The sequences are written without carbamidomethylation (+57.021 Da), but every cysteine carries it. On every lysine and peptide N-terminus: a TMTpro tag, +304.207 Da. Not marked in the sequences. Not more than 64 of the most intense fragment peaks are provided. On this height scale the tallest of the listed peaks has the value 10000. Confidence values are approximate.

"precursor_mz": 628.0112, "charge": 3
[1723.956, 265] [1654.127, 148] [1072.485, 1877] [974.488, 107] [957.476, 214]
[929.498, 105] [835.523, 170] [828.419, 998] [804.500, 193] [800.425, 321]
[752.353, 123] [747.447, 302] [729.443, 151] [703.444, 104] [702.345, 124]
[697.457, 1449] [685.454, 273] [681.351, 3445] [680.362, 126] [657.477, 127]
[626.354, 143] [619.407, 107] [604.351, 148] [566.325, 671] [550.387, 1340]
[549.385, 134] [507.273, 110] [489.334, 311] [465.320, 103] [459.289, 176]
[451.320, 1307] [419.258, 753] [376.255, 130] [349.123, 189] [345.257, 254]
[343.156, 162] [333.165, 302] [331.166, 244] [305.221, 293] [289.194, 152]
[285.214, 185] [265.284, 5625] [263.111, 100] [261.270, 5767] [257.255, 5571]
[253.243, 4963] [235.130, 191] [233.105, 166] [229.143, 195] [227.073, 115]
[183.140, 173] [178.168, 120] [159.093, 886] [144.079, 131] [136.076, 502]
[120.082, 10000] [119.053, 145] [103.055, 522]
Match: NFDFEDIFVK (0.99)
Calculated monoisotopic mass: 1881.0169 Da
Precursor error: -2.7 ppm
Intensity explained: 42%
Cleavages seen: 8 of 9
Protein's organism: Cricetulus griseus
Measured neutral mass: 1881.012 Da
Fragment assignments: 120.082 = imm(F) | 419.258 = b1+ | 451.320 = y1+ | 550.387 = y2+ | 566.325 = b2+ | 681.351 = b3+ | 697.457 = y3+ | 800.425 = a4+ | 828.419 = b4+ | 1072.485 = b6+

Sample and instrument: The sample under study is from Cricetulus griseus. Cell pellets lysed in RIPA, reduced/alkylated, on-bead trypsin digestion (KingFisher), TMTpro 16plex labeling, mixed, high-pH reversed-phase fractionation; nanoLC on Aurora C18 column with timsTOF Pro in DDA-PASEF positive mode. Sample details: run type: fraction series; strain: CHO-K1 GS; material: cells; extract: tryptic peptides, high pH reversed-phase fraction; fraction: fraction 3. Digestion: trypsin. Mass spectrometer used: timsTOF Pro.